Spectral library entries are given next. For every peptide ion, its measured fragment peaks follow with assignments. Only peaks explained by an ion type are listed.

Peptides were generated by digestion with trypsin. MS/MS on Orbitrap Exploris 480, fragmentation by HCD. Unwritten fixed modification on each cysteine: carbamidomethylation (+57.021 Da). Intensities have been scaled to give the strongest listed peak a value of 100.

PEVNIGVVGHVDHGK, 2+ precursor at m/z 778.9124
129.102 : 31 y1-H2O
147.113 : 16 y1
199.107 : 32 a2
227.102 : 90 b2
326.170 : 32 b3
440.212 : 53 b4
456.218 : 14 y4
525.304 : 17 a5
553.298 : 17 b5
749.367 : 31 y7
848.436 : 37 y8
947.506 : 16 y9
986.522 : 21 y10-H2O
1004.526 : 100 y10
1100.577 : 12 y11-NH3
1117.609 : 25 y11
1216.632 : 14 b12
1231.653 : 33 y12
Match probability: 99%